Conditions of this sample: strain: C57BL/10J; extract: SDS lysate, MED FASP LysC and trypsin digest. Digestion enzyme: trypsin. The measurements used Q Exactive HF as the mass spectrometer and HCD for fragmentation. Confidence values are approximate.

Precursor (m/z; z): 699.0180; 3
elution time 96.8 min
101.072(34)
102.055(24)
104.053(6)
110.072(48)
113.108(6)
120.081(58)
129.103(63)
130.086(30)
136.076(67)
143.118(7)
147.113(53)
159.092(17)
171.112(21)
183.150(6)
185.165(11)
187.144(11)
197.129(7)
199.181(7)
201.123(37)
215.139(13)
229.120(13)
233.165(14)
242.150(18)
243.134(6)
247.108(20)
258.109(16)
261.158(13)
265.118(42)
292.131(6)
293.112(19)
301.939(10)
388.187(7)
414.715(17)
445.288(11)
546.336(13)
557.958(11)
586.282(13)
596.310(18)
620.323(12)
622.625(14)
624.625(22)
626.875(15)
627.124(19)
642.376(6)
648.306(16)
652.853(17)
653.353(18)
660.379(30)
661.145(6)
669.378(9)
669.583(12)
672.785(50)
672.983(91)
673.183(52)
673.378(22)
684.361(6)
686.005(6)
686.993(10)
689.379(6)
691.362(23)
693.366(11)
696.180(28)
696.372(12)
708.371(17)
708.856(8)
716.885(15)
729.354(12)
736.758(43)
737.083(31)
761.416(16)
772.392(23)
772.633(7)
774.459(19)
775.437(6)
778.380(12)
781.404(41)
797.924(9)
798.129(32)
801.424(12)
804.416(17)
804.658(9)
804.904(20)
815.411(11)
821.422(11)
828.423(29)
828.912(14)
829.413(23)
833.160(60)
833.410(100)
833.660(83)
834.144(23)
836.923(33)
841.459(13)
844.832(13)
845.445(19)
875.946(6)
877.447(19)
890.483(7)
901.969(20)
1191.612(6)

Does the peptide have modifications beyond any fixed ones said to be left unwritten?
Modifications to report: none.

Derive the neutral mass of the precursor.
Applying (m/z − 1.00728) × 3 yields 2094.032 Da.

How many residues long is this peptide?
16 residues long.

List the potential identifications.
EYLQEQLEQLQREFNK, strong

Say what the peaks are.
136.076 is imm(Y), 129.103 is y1-H2O, 120.081 is imm(F), 147.113 is y1, 265.118 is a2, 781.404 is y12++, 101.072 is imm(Q), 836.923 is y13-NH3++, 130.086 is y1-NH3, 102.055 is a1, 772.392 is y12-H2O++, 901.969 is y14++, 845.445 is y13++, 293.112 is b2, 653.353 is y10++ M+1, 596.310 is y9++, 652.853 is y10++, 708.371 is y11-NH3++, 716.885 is y11++, 261.158 is y2, 821.422 is y6, 693.366 is y5, 388.187 is b3-H2O, 1191.612 is y9

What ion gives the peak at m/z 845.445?
Ion y13++ is the peak at m/z 845.445: the last 13 residues (QEQLEQLQREFNK), charge 2+.

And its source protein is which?
NF-kappa-B essential modulator (Ikbkg, O88522), residues 320 to 335.